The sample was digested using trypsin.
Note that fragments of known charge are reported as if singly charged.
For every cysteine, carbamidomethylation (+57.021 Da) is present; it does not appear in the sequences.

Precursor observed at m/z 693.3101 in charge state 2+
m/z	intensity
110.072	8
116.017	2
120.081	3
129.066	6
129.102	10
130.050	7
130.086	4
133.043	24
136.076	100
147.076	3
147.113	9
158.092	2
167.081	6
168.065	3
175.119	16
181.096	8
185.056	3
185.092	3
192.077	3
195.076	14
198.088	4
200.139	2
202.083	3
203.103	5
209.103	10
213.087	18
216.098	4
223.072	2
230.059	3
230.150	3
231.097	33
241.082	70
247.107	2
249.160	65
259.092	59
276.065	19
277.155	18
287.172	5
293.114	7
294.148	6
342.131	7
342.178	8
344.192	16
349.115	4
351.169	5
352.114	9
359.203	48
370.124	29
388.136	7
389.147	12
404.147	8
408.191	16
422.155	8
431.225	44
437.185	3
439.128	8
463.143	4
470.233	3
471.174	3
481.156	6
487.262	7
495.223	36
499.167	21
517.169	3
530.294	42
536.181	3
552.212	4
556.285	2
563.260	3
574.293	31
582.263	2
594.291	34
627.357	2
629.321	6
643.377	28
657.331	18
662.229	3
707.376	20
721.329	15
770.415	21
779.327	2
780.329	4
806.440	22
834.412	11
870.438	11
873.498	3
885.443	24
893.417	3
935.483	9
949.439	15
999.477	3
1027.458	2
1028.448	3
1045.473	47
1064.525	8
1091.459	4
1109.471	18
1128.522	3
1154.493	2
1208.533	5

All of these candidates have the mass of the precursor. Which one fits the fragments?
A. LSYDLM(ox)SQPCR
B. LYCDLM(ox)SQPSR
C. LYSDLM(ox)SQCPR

B.

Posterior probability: 99%
Fragment assignments: 133.043 -> Imm-C(cam), 136.076 -> Imm-Y, 158.092 -> y1-NH3, 175.119 -> y1, 249.160 -> a2, 277.155 -> b2, 342.178 -> y3-NH3, 359.203 -> y3, 389.147 -> internal CDL, 437.185 -> b3, 439.128 -> internal YCD, 470.233 -> y4-NH3, 487.262 -> y4, 536.181 -> internal CDLM(ox), 552.212 -> b4, 556.285 -> y5-H2O, 574.293 -> y5, 657.331 -> y6-CH4SO, 721.329 -> y6, 770.415 -> y7-CH4SO, 834.412 -> y7, 885.443 -> y8-CH4SO, 949.439 -> y8, 1045.473 -> y9-CH4SO, 1091.459 -> y9-H2O, 1109.471 -> y9, 1208.533 -> y10-CH4SO